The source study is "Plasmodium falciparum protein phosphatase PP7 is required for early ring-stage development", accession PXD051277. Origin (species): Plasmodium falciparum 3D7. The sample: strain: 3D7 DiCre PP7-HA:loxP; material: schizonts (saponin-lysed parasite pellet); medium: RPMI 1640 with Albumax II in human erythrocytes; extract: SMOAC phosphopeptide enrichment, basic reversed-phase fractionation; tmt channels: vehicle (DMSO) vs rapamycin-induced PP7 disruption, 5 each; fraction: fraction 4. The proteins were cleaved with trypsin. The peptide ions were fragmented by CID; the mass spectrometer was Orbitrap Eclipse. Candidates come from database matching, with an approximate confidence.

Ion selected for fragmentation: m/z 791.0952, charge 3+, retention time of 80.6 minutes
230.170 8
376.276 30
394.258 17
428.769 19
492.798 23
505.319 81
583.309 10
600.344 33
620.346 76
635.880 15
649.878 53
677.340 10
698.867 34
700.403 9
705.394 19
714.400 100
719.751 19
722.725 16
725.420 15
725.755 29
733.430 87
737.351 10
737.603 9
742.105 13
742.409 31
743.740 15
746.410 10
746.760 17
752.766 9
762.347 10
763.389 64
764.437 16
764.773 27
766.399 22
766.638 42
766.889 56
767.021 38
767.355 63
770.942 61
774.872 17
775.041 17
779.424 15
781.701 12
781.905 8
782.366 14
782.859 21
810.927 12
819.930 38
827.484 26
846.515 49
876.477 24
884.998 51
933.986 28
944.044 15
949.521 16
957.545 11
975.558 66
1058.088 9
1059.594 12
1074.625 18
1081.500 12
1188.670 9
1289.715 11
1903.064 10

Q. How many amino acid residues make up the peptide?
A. Its length is 14 residues.

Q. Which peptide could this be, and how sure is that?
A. (tmt)-K(tmt)AES(ph)QTNVEILDEK(tmt), confident

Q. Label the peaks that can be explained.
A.
whole tag 230.170
y1 376.276
b3^2+ 394.258
b4-H3PO4^2+ 428.769
b5-H3PO4^2+ 492.798
y2 505.319
b6-H2O^2+ 583.309
b7-H3PO4^2+ 600.344
y3 620.346
b8-H3PO4^2+ 649.878
b8^2+ 698.867
b9-H3PO4^2+ 714.400
y4 733.430
b9^2+ 763.389
b10-H3PO4^2+ 770.942
b10-H2O^2+ 810.927
b10^2+ 819.930
b11-H3PO4^2+ 827.484
y5 846.515
b11^2+ 876.477
b12-H3PO4^2+ 884.998
b12^2+ 933.986
b13-H3PO4^2+ 949.521
y6-H2O 957.545
y6 975.558
y7 1074.625
y8 1188.670
y9 1289.715

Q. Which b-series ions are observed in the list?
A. b3, b8, b9, b10, b11 and b12.